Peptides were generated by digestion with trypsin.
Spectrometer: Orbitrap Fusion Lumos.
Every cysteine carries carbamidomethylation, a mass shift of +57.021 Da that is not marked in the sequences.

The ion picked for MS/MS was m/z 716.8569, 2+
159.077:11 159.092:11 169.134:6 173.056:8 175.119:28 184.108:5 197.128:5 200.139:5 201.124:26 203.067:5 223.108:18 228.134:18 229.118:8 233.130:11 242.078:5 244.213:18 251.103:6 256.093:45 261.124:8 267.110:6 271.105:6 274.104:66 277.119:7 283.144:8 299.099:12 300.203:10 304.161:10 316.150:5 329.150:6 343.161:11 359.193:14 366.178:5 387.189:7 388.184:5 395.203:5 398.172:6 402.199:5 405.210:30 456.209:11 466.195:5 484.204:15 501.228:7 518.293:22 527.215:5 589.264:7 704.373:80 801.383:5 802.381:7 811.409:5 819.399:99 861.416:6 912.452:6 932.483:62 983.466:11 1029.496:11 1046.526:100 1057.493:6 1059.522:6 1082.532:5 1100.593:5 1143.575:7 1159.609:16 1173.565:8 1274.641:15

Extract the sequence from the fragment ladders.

The precursor at m/z 716.8569 with charge 2+ has a neutral mass of 1431.699 Da.

In the y series, reading runs from the C-terminus and begins at water plus a proton (19.018):
y1 175.119: +156.101 = R
y2 304.161: +129.042 = E
y3 405.210: +101.049 = T
y4 518.293: +113.083 = L/I
y5 704.373: +186.080 = W
y6 819.399: +115.026 = D
y7 932.483: +113.084 = L/I
y8 1046.526: +114.043 = N
y9 1159.609: +113.083 = L/I
y10 1274.641: +115.032 = D
Difference between MH+ and the last y ion: 158.07 = a gap that could be A + S, or G + T

b ladder, read from the N-terminal end, beginning with a proton (1.007):
b2 159.077: +158.070 = a gap that could be A + S, or G + T
b3 274.104: +115.027 = D
b4 387.189: +113.085 = L/I
b5 501.228: +114.039 = N

Combined: [158.070 Da]DLNLDWLTER. These steps give only the mass of each gap. Read L as L or I.

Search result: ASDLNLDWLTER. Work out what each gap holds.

Gap 158.070 -> AS (158.069)
Peptide mass: 1431.699 Da (calculated).

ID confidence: 0.99
Assigned peaks: 1046.526 is y8, 819.399 is y6, 704.373 is y5, 274.104 is b3, 932.483 is y7, 256.093 is b3-H2O, 405.210 is y3, 175.119 is y1, 201.124 is int DL-CO, 518.293 is y4, 228.134 is int LN, 1159.609 is y9, 484.204 is b5-NH3, 1274.641 is y10, 359.193 is a4, 159.092 is W immonium, 343.161 is int DLN, 159.077 is b2, 1029.496 is y8-NH3, 304.161 is y2, 229.118 is int DL, 501.228 is b5, 387.189 is b4, 316.150 is int SDL, 203.067 is int SD, 801.383 is y6-H2O, 200.139 is int LN-CO, 388.184 is y3-NH3